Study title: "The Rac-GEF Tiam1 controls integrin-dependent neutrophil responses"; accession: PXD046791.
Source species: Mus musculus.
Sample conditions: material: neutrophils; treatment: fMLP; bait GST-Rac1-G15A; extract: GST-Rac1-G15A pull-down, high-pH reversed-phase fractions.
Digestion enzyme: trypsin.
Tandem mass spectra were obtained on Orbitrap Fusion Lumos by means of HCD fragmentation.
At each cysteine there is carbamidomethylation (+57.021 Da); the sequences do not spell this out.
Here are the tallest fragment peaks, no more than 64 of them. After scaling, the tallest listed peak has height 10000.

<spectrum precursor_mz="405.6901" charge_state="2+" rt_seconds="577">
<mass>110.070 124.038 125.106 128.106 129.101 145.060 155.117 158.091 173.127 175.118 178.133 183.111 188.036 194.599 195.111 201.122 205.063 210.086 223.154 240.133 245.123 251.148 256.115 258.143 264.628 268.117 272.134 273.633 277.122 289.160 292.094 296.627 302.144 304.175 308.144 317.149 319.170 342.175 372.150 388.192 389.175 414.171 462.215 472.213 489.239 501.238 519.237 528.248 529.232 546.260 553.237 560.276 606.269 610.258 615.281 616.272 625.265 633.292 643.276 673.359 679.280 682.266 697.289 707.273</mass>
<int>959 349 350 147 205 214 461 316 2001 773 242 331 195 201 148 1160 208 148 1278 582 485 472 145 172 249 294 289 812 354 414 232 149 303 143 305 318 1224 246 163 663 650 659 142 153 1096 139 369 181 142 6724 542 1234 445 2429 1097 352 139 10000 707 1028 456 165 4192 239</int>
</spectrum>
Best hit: KEM[+15.9949]SGSR (leaning, 75%)
Observed mass: 809.366 Da
Peak labels: 175.118 y(1) | 319.170 y(3) | 553.237 y(5) | 277.122 y(5)^2 | 258.143 b(2) | 158.091 y(1)-NH3 | 245.123 y(2)-NH3 | 302.144 y(3)-NH3 | 388.192 y(4)-H2O | 389.175 y(4)-NH3 | 194.599 y(4)-H2O^2 | 489.239 y(5)-CH4SO | 268.117 y(5)-H2O^2 | 240.133 b(2)-H2O